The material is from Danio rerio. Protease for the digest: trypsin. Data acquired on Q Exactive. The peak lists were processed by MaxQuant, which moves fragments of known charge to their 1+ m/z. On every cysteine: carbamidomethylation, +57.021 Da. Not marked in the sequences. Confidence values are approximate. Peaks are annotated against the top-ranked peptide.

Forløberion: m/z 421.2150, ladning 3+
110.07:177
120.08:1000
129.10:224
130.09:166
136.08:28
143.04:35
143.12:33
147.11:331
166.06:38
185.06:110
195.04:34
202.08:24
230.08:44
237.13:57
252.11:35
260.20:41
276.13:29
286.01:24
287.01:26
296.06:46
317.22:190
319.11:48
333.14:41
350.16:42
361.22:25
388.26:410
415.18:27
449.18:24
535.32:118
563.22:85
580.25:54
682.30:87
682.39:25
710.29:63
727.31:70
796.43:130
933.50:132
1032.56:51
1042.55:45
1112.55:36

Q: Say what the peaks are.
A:
y1 +K	147.11
y2 +L	260.20
y3 +G	317.22
y4 +A	388.26
y5 +F	535.32
y6 +F	682.39
y7 +N	796.43
y8 +H	933.50
y9 +V	1032.56
b2 +DN	230.08
b5 +VHN	580.25
b6 +F	727.31
y1-H2O	129.10
y1-NH3	130.09
b4-NH3	449.18
b5-NH3	563.22
b6-NH3	710.29
a2	202.08
internal-VH	237.13
internal-HN	252.11
internal-FAG	276.13
immonium H	110.07
immonium F	120.08

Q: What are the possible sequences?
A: DNVHNFFAGLK
Reliability: high